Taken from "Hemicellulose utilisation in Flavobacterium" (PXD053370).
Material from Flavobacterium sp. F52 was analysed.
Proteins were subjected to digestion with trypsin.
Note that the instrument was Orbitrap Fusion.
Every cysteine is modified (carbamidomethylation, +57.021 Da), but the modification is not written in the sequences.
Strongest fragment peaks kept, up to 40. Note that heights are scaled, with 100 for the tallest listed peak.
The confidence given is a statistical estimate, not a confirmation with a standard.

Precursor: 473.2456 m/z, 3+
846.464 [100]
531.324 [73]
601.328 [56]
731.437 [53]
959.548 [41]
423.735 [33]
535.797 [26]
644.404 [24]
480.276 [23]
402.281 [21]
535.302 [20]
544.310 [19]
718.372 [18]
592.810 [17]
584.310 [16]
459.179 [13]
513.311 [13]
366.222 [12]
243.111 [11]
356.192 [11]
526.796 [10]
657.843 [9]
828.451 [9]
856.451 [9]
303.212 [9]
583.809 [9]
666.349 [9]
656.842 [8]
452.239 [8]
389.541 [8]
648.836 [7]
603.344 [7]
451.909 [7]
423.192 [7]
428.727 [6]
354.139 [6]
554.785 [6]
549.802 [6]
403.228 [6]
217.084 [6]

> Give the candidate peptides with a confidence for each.
SENQIDSLEVRK
Confidence: 0.99
Competing matches: nothing close

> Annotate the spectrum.
217.084 b2 | 303.212 y2 | 356.192 int NQI | 366.222 y6++ | 402.281 y3 | 423.735 y7++ | 459.179 b4 | 480.276 y8++ | 513.311 y4-H2O | 531.324 y4 | 535.302 y9-H2O++ | 535.797 y9-NH3++ | 544.310 y9++ | 592.810 y10-NH3++ | 601.328 y10++ | 644.404 y5 | 656.842 y11-H2O++ | 731.437 y6 | 828.451 y7-H2O | 846.464 y7 | 959.548 y8

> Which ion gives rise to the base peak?
It is y7 at m/z 846.464: the last 7 residues (DSLEVRK), charge 1+.

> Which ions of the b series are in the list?
b2 and b4.